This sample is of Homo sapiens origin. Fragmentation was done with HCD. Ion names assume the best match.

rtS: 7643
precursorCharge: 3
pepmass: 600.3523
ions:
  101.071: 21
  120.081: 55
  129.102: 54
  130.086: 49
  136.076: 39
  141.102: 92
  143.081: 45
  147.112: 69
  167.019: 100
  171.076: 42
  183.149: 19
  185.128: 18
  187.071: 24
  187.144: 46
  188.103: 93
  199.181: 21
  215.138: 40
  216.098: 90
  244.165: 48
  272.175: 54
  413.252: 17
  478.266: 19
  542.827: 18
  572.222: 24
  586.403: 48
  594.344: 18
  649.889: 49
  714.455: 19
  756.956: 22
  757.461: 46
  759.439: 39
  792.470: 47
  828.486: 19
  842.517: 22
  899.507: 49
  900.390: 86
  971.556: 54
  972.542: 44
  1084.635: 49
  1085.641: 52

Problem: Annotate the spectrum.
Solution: 147.112 y1, 586.403 y5, 714.455 y6, 842.517 y7, 971.556 y8, 1084.635 y9, 542.827 y9++, 649.889 y11++, 756.956 y13++, 792.470 y14++, 216.098 b2, 828.486 b8, 129.102 y1-H2O, 130.086 y1-NH3, 413.252 y7-NH3++, 188.103 a2, 594.344 prec-H2O+++, 101.071 immonium Q, 1085.641 y9 iso1

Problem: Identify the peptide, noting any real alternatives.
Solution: NTATLTLLEQQGLIRK
Confidence in the match: 99%

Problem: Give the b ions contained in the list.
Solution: b2 and b8.